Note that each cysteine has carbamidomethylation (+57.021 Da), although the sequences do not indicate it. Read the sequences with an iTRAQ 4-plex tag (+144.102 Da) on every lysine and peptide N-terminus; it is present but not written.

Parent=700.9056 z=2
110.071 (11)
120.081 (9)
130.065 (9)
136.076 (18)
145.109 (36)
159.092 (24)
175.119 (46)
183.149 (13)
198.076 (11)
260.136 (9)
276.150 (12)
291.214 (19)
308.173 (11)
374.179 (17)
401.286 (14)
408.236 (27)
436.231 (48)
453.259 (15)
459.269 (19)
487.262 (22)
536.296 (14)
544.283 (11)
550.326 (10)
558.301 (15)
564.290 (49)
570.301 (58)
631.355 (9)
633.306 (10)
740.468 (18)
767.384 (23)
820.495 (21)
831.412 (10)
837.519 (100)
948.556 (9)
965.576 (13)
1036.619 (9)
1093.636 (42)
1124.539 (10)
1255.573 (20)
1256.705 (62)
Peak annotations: [(175.119, "y1"), (401.286, "y3"), (740.468, "y6"), (837.519, "y7"), (965.576, "y8"), (1036.619, "y9"), (1093.636, "y10"), (308.173, "b1"), (436.231, "b3"), (564.290, "b4"), (820.495, "y7-NH3"), (948.556, "y8-NH3"), (408.236, "a3"), (536.296, "a4"), (550.326, "int PPIEL"), (136.076, "immonium Y"), (145.109, "cleaved tag")]
Best match: YGAQPPIELLR (prob. 99%)
Mods: only the fixed ones
Chemical formula: C62[13C]3H105N16[15N]O17
Precursor error: +1.5 ppm
Bond coverage: 7 of 10
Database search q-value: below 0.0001
Order not fixed by the main ion series: P6-E8

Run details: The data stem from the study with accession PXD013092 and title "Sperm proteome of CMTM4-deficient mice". The sample was obtained from Mus musculus. The sample: material: sperm; itraq mix: Cmtm4 knockout and wild type. Digestion of the proteins employed trypsin. Measurements were performed with Q Exactive as the instrument.